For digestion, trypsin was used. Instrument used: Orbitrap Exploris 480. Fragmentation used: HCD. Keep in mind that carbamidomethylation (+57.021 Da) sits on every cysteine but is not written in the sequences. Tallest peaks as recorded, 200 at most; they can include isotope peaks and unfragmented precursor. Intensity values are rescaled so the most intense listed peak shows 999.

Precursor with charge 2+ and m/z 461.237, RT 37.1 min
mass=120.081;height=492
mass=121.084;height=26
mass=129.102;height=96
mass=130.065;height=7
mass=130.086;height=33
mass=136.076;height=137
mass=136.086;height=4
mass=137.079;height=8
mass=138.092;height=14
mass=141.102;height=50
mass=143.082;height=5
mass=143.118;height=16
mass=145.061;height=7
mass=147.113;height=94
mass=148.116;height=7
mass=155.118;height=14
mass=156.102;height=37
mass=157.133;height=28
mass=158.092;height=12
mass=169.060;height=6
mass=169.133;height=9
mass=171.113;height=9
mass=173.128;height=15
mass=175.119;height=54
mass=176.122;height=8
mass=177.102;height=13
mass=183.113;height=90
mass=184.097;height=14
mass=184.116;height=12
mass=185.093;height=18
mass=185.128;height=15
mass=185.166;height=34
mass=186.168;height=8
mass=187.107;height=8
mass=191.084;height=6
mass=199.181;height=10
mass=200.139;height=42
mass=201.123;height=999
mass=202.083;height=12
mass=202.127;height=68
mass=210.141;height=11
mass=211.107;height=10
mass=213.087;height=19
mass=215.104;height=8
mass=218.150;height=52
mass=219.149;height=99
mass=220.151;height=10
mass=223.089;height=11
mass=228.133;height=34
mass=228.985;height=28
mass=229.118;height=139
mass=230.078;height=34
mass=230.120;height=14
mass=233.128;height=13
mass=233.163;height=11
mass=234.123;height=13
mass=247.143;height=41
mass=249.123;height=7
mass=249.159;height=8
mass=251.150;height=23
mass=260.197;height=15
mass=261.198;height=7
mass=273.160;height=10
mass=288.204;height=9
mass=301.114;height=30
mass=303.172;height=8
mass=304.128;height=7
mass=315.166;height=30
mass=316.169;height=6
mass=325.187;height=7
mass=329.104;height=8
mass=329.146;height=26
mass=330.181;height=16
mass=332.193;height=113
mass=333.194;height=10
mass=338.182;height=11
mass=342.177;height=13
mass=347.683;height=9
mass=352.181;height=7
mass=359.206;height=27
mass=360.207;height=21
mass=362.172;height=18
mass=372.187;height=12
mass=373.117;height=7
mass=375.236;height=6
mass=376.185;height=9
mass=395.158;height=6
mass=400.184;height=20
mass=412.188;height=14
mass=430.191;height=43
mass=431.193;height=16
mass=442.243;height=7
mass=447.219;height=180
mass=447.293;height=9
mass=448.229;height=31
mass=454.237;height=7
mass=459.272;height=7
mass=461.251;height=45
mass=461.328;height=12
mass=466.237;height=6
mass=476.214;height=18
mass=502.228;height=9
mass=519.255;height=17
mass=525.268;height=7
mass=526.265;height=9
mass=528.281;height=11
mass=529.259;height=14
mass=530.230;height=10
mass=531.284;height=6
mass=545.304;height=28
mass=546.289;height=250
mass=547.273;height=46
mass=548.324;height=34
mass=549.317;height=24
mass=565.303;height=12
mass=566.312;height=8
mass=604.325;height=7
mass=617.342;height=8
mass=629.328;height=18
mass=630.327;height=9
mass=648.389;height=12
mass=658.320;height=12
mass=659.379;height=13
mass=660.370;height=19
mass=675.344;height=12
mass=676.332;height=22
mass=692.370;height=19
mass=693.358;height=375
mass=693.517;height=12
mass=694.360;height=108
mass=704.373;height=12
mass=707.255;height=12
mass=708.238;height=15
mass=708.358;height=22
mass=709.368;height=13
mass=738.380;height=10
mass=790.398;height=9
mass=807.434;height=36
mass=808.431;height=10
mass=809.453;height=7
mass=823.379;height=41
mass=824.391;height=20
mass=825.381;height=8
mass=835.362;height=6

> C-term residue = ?
K, that is, lysine.

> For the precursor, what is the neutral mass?
Take the m/z, subtract 1.00728, multiply what remains by 2, and you get 920.459 Da.

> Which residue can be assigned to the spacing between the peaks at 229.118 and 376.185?
Difference 147.067, in line with phenylalanine (F) (residue mass 147.068).

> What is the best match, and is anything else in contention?
DLFVDNAK (confident)

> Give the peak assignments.
| m/z | ion |
|---|---|
| 120.081 | imm F |
| 121.084 | imm F iso1 |
| 129.102 | y1-H2O |
| 130.086 | y1-NH3 |
| 147.113 | y1 |
| 148.116 | y1 iso1 |
| 187.107 | VD-CO internal |
| 200.139 | y2-H2O |
| 201.123 | a2 |
| 202.083 | DN-CO internal |
| 202.127 | a2 iso1 |
| 211.107 | b2-H2O |
| 215.104 | VD internal |
| 218.150 | y2 |
| 219.149 | FV-CO internal |
| 220.151 | FV-CO internal iso1 |
| 229.118 | b2 |
| 230.078 | DN internal |
| 230.120 | b2 iso1 |
| 247.143 | FV internal |
| 301.114 | DNA internal |
| 315.166 | y3-NH3 |
| 316.169 | y3-NH3 iso1 |
| 329.146 | VDN internal |
| 332.193 | y3 |
| 333.194 | y3 iso1 |
| 362.172 | FVD internal |
| 376.185 | b3 |
| 400.184 | VDNA internal |
| 430.191 | y4-NH3 |
| 431.193 | y4-NH3 iso1 |
| 447.219 | y4 |
| 476.214 | FVDN internal |
| 528.281 | y5-H2O |
| 529.259 | y5-NH3 |
| 546.289 | y5 |
| 675.344 | y6-H2O |
| 676.332 | y6-NH3 |
| 693.358 | y6 |
| 694.360 | y6 iso1 |

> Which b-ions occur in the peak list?
b2 and b3.

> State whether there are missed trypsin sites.
It has none.